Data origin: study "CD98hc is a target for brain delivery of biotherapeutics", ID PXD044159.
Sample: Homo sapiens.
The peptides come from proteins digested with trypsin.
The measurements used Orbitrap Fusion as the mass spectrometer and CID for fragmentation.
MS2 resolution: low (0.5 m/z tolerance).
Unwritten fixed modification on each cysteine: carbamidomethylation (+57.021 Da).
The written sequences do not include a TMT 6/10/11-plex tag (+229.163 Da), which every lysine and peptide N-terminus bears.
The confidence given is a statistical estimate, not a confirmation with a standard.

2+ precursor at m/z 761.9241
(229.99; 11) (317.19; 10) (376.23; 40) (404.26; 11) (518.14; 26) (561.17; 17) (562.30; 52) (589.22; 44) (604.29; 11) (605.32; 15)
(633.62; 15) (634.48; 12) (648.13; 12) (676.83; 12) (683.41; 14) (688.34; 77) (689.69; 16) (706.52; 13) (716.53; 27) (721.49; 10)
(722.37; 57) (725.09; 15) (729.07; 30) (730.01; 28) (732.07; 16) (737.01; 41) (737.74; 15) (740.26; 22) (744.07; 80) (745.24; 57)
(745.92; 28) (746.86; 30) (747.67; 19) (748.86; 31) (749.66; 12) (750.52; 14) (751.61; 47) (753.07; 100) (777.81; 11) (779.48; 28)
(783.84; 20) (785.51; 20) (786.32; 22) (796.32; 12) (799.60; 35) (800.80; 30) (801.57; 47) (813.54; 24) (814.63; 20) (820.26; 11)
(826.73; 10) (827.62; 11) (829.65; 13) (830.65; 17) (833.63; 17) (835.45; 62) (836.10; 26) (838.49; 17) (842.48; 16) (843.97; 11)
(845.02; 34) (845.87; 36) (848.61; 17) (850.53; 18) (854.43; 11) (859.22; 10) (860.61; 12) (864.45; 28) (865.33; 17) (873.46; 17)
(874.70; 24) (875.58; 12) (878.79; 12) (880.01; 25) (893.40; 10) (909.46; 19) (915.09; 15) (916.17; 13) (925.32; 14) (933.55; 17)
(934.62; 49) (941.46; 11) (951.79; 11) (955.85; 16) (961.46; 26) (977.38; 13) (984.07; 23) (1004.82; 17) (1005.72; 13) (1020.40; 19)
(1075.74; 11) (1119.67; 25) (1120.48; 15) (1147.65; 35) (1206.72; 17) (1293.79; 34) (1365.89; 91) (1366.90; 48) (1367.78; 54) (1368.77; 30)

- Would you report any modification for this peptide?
  No, none to report.

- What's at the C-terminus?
  Lysine, written K.

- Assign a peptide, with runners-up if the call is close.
  - SSNAVLCWK | 0.99

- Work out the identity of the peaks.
  b1 (317.19), y1 or a2 (376.23), b2 (404.26), b3 (518.14), y2 (562.30), b4 (589.22), b5 (688.34), y3 (722.37), precursor-H2O^2+ (753.07), b6 (801.57), y4 (835.45), y5 (934.62), b7 (961.46), y7 (1119.67), y7 13C (1120.48), b8 (1147.65), y8 (1206.72)

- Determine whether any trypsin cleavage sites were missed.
  No.

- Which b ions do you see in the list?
  b1, b2, b3, b4, b5, b6, b7 and b8.

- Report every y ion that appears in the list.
  y2, y3, y4, y5, y7 and y8.

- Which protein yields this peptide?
  Huntingtin-interacting protein 1 (HIP1, O00291), residues 86 to 94.